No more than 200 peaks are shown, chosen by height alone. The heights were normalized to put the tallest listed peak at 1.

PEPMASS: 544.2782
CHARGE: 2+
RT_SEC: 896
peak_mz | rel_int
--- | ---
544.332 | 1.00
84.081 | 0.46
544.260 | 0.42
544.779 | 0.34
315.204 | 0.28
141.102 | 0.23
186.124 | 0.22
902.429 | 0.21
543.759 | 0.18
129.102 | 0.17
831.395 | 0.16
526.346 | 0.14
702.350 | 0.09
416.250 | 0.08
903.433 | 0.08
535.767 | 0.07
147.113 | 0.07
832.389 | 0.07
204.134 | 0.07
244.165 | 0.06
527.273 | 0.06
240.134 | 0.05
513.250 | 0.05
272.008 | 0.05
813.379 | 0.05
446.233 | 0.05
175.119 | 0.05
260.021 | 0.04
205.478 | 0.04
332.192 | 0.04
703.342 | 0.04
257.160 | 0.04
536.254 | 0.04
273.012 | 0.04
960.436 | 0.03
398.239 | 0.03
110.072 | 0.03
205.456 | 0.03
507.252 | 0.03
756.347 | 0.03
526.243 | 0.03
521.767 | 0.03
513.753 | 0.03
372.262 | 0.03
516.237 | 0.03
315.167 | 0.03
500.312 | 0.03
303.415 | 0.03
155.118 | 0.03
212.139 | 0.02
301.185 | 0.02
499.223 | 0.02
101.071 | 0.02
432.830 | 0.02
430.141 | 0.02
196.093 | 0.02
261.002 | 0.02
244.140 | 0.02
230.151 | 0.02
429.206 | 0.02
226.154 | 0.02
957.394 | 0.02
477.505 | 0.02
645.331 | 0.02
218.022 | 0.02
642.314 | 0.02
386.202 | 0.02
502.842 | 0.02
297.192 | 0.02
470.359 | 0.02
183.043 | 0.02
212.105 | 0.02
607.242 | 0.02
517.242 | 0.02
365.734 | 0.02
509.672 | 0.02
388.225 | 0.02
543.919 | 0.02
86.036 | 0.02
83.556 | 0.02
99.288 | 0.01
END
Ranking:
  [+57.0215]-KAEGAQNQGK [0.65]
  K[+57.0215]AEGAQNQGK [0.20]
Source protein: Ribosome-binding protein 1 (RRBP1, Q9P2E9)
Identified fragments, assuming the first: K-NH3 immonium 84.081, Q immonium 101.071, y1-H2O+ 129.102, y1+ 147.113, b1+ 186.124, y2+ 204.134, b2-NH3+ 240.134, b2+ 257.160, y3-NH3+ 315.167, y3+ 332.192, b3+ 386.202, y4-NH3+ 429.206, y4+ 446.233, precursor-NH3++ 535.767, b6+ 642.314, y6+ 645.331, y7+ 702.350, y8-H2O+ 813.379, y8+ 831.395, y9+ 902.429, y9+ isotope 903.433

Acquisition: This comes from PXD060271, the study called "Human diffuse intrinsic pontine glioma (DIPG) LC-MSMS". The origin of the sample is Homo sapiens. Conditions of this sample: material: cells; extract: anti-Flag immunoprecipitation. Digest: trypsin. Peptides were fragmented with HCD and the spectra were recorded on Q Exactive HF.